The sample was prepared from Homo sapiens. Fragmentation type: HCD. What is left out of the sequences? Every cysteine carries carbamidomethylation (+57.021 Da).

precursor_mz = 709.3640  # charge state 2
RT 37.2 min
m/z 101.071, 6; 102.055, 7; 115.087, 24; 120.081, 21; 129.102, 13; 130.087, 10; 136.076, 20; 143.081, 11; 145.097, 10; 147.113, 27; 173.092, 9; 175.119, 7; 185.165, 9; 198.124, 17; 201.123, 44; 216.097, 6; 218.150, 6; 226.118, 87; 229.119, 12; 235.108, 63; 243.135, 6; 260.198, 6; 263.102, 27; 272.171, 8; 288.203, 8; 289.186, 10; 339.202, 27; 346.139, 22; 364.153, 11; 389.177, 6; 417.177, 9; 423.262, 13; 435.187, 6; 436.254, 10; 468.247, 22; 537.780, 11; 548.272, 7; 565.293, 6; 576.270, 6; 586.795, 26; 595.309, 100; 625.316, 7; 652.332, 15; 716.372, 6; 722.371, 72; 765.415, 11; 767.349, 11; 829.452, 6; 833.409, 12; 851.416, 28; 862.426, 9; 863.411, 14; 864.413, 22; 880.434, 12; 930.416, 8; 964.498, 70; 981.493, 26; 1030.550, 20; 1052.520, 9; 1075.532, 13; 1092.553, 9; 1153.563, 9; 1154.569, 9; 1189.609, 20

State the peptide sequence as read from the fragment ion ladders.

With a charge of 2+, the precursor at m/z 709.3640 amounts to 1416.713 Da as a neutral molecule.

y series, C-terminal end first, starting from the mass of water plus a proton (19.018):
y1 147.113: +128.095 = K
y2 260.198: +113.085 = L/I
y3 423.262: +163.064 = Y
y5 625.316: +202.054 = a gap that could be D + S
y6 722.371: +97.055 = P
y7 851.416: +129.045 = E
y8 964.498: +113.082 = L/I
y9 1092.553: +128.055 = Q
y10 1189.609: +97.056 = P
Subtracting the last y ion from MH+: 228.11 = a gap that could be D + L/I, or E + V, or M + P

b ions in order from the N-terminus, measured from a proton (1.007):
b2 229.119: +228.112 = a gap that could be D + L/I, or E + V, or M + P
b? 880.434: +651.315 = residues not identified by this step

Across the two ladders, b 880.434 to the complement of y 625.316: 87.02 = S
Across the two ladders, b 880.434 to the complement of y 423.262: 115.03 = D

Together the steps give [228.112]PQLEPSDYLK, with each open stretch written as its mass. L stands for leucine or isoleucine, which have the same mass.

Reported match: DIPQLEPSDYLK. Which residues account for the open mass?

DI accounts for the 228.112 gap (calc. 228.111).
Peptide mass: 1416.714 Da (calculated).

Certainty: very strong
Assignments: 101.071 -> imm(Q); 102.055 -> imm(E); 129.102 -> y1-18; 130.087 -> y1-17; 136.076 -> imm(Y); 147.113 -> y1; 198.124 -> internal PQ-28; 201.123 -> a2; 226.118 -> internal PQ; 229.119 -> b2; 243.135 -> internal LE; 260.198 -> y2; 339.202 -> internal IPQ; 423.262 -> y3; 468.247 -> internal PQLE; 537.780 -> y9-18(2+); 576.270 -> internal PSDYL; 586.795 -> y10-17(2+); 595.309 -> y10(2+); 625.316 -> y5; 652.332 -> internal PQLEPS; 722.371 -> y6; 833.409 -> y7-18; 851.416 -> y7; 862.426 -> b8-18; 863.411 -> b8-17; 880.434 -> b8; 964.498 -> y8; 1075.532 -> y9-17; 1092.553 -> y9; 1189.609 -> y10